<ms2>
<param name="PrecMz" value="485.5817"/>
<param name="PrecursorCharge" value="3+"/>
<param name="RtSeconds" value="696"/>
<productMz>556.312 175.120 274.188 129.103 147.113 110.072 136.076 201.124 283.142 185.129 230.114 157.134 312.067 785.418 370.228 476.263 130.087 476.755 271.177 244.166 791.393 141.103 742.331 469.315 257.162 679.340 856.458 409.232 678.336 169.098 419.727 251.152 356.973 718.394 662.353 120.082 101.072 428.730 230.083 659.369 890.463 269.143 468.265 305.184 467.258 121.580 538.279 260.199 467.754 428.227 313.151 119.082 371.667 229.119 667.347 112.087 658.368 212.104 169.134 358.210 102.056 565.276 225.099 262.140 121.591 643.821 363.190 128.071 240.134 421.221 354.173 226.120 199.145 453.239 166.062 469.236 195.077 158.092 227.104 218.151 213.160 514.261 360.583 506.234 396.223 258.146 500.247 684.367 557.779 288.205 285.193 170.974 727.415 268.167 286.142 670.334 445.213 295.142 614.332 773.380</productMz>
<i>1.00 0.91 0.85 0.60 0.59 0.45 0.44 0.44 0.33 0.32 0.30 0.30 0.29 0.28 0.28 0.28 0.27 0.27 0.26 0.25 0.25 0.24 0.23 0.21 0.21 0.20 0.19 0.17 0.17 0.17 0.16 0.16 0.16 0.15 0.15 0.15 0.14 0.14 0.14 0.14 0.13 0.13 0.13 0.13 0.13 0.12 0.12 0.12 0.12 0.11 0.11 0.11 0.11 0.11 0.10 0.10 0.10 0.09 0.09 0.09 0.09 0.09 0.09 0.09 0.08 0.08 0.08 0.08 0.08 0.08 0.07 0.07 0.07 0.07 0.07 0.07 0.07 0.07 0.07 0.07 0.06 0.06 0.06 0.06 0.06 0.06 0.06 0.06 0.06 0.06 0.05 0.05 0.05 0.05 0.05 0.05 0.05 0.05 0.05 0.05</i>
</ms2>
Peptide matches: {"PAATSHVEGSGGVSAK": "99%"}
Precursor error: +4.9 ppm; Bond coverage: 11 of 15; Protein: Zinc finger protein 512 (ZNF512, Q96ME7); Species: Homo sapiens; Measured neutral mass: 1453.723 Da
Annotation: 147.113 y1 | 218.151 y2 | 305.184 y3 | 662.353 y8 | 791.393 y9 | 890.463 y10 | 514.261 y11²⁺ | 557.779 y12²⁺ | 643.821 y14²⁺ | 679.340 y15²⁺ | 169.098 b2 | 240.134 b3 | 565.276 b6 | 283.142 b6²⁺ | 129.103 y1-H2O | 130.087 y1-NH3 | 201.124 y2-NH3 | 773.380 y9-H2O | 670.334 y15-H2O²⁺ | 141.103 a2 | 258.146 internal VSA | 286.142 internal VEG | 102.056 immonium E | 110.072 immonium H

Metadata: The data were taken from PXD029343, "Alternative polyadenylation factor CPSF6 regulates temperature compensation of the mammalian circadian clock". Sampled organism(s): Homo sapiens. Sample conditions: strain: U-2 OS; material: cells. The proteins were cleaved with trypsin. Tandem mass spectra were obtained on Q Exactive HF by means of HCD fragmentation.